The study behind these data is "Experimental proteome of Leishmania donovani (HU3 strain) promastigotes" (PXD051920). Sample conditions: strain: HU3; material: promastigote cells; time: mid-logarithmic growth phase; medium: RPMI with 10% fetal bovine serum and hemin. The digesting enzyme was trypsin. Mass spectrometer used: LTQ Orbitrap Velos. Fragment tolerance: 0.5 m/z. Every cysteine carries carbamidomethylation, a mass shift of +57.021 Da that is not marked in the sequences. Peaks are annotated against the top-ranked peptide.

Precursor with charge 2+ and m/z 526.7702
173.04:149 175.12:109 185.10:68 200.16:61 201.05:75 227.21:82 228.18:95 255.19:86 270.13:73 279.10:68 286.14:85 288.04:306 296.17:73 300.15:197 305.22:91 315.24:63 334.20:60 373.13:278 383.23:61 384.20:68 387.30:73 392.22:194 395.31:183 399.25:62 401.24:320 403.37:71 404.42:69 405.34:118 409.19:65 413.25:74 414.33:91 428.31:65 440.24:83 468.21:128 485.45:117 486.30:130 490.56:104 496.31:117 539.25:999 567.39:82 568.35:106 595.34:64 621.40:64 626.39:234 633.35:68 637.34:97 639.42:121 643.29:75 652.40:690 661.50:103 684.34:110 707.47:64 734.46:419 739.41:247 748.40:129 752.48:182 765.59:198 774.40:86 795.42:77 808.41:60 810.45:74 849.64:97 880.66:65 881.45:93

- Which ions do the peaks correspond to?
  173.04: b2
200.16: y2-H2O
201.05: y2-NH3
288.04: b3
305.22: y3
373.13: a4
384.20: b4-NH3
392.22: y4
401.24: b4
486.30: a5
496.31: b5-H2O
539.25: y5
633.35: a6
643.29: b6-H2O
652.40: y6
748.40: b7
765.59: y7

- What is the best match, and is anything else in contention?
  DGDLLFSSAK
Certainty: very strong

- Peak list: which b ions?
  b2, b3, b4 and b7.

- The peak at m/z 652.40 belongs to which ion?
  m/z 652.40: y6, the last 6 residues (LFSSAK), charge 1+.

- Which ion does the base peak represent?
  Peak m/z 539.25 -> y5: the last 5 residues (FSSAK), charge 1+.